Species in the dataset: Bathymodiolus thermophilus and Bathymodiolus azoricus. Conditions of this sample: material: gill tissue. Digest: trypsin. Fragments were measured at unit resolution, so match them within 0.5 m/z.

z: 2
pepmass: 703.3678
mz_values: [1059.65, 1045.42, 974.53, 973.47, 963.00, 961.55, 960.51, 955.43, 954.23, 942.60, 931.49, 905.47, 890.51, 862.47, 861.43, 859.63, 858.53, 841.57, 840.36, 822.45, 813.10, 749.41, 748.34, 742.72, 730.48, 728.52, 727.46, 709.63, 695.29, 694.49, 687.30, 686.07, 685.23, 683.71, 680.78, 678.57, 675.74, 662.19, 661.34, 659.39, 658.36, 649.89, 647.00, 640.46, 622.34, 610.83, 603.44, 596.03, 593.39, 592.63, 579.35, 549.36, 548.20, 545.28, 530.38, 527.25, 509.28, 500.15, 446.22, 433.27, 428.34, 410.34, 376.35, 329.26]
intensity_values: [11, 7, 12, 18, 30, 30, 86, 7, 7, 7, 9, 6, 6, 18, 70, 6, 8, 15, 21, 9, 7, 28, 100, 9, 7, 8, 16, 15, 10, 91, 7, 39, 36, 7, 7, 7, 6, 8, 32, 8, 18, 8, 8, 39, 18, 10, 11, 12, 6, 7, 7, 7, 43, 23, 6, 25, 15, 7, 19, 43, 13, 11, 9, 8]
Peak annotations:
433.27  y4
548.20  y5
661.34  y6
748.34  y7
861.43  y8
960.51  y9
1059.65  y10
446.22  b5
545.28  b6
658.36  b7
858.53  b9
973.47  b10
730.48  y7-H2O
942.60  y9-H2O
329.26  b4-H2O
527.25  b6-H2O
727.46  b8-H2O
694.49  parent-H2O++
549.36  y5 isotope
659.39  b7 isotope
662.19  y6 isotope
728.52  b8-H2O isotope
749.41  y7 isotope
862.47  y8 isotope
961.55  y9 isotope
974.53  b10 isotope
Possible identities:
* TGSTVVLSIDGSNR [99%]
Modifications: none
Theoretical neutral mass: 1404.7209 Da